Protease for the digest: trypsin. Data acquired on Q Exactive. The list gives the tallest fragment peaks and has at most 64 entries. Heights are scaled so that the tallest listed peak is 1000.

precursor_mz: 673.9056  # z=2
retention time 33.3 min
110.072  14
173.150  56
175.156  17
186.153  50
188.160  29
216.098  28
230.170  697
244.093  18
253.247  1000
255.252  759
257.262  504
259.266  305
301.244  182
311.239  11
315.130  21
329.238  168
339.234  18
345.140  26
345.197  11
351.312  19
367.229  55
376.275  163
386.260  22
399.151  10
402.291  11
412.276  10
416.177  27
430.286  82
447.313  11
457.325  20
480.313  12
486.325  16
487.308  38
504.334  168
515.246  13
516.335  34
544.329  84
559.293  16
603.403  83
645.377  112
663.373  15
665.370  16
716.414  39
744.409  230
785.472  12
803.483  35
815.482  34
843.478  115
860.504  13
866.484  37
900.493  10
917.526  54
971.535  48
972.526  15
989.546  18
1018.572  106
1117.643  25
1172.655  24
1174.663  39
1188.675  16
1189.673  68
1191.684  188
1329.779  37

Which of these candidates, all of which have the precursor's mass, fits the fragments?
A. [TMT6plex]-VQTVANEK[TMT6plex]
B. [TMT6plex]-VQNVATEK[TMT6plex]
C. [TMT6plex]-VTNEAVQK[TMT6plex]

C - [TMT6plex]-VTNEAVQK[TMT6plex].

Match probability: 99%
Explained peaks: 230.170 is cleaved tag, 301.244 is a1, 315.130 is int(NEA), 329.238 is b1, 345.140 is int(TNE), 376.275 is y1, 402.291 is a2, 412.276 is b2-H2O, 416.177 is int(TNEA), 430.286 is b2, 486.325 is y2-H2O, 487.308 is y2-NH3, 504.334 is y2, 516.335 is a3, 544.329 is b3, 603.403 is y3, 716.414 is a5, 744.409 is b5, 785.472 is y5-H2O, 803.483 is y5, 815.482 is a6, 843.478 is b6, 900.493 is y6-NH3, 917.526 is y6, 971.535 is b7, 1018.572 is y7